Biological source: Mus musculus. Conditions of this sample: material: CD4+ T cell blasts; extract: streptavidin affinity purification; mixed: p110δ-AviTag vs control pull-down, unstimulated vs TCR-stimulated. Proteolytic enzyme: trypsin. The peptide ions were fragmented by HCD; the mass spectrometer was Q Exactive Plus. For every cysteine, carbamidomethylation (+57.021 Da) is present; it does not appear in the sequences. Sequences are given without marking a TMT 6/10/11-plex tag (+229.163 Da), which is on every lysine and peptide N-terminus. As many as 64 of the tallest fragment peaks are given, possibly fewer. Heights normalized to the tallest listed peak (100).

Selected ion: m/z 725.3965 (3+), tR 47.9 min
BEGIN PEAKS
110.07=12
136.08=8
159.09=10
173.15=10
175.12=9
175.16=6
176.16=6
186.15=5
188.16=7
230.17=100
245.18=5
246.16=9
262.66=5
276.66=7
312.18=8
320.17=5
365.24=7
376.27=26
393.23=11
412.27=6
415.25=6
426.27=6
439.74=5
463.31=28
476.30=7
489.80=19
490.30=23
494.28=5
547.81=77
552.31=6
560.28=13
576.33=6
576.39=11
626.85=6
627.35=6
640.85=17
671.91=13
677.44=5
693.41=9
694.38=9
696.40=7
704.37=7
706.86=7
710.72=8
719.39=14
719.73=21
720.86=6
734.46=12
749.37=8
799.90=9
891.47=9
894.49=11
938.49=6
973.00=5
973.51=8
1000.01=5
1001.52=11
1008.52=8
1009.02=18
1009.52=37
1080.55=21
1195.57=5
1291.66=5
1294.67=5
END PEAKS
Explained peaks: 376.27: y1, 463.31: y2, 576.39: y3, 677.44: y4, 734.46: y5, 894.49: y6, 1080.55: y8, 1195.57: y9, 891.47: y12++, 393.23: b1, 494.28: b2, 426.27: b3++, 490.30: b4++, 547.81: b5++, 576.33: b6++, 640.85: b7++, 720.86: b8++, 749.37: b9++, 799.90: b10++, 365.24: a1, 719.39: precursor-H2O+++, 136.08: Imm-Y, 230.17: tag ion, 719.73: precursor-H2O+++ isotope
What it could be:
- YTKQDGECGTLSK (confidence 99%)
Modified residues: only the fixed ones
Monoisotopic mass: 2173.1658 Da
Intensity explained: 56%
Bonds covered: 12 of 12
Protein: Filaggrin-2 (FLG2, Q5D862)
Residues: 18-30
Organism: Homo sapiens
Precursor neutral mass: 2173.168 Da